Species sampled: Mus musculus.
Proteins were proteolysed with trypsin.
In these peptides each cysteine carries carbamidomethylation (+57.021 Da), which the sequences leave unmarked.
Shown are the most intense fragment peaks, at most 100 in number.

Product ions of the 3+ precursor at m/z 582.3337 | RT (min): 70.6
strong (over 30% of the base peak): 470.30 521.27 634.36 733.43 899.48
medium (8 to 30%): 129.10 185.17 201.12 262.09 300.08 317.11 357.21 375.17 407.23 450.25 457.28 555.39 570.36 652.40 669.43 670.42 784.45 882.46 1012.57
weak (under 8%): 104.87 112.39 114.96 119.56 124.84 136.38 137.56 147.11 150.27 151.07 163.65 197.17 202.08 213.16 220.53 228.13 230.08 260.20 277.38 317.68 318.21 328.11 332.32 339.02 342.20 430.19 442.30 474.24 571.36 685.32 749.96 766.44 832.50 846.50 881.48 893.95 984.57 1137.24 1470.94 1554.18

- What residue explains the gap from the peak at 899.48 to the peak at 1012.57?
  Taking the difference yields 113.09, in agreement with leucine or isoleucine (L/I), residue mass 113.08.

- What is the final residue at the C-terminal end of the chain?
  Residue: lysine (K).

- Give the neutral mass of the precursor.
  1743.979 Da, the result of (m/z minus 1.00728) times 3.

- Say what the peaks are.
  147.11 y1; 260.20 y2; 407.23 y3; 521.27 y4; 634.36 y5; 317.68 y5(2+); 733.43 y6; 846.50 y7; 357.21 b3; 470.30 b4; 670.42 b6; 899.48 b8; 450.25 b8(2+); 1012.57 b9; 129.10 y1-18; 457.28 y4-64; 570.36 y5-64; 669.43 y6-64; 652.40 b6-18; 766.44 b7-18; 881.48 b8-18; 882.46 b8-17; 442.30 a4; 984.57 a9; 185.17 internal LV-28; 201.12 internal LS; 202.08 internal SN; 213.16 internal LV; 228.13 internal IN; 230.08 internal ND; 262.09 internal NM[Oxidation]; 317.11 internal SND; 342.20 internal LDI; 375.17 internal INM[Oxidation]; 430.19 internal LSND; 474.24 internal VINM[Oxidation]

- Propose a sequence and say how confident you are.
  1) KLDILSNDLVINM[Oxidation]LK 99%

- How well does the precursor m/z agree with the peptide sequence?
  The theoretical value, m/z 582.3341, yields a relative error of -0.7 ppm.

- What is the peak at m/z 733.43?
  m/z 733.43 corresponds to y6, i.e. the last 6 residues (VINMLK), charge 1+.

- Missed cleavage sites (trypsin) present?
  1, on the C-terminal side of K1.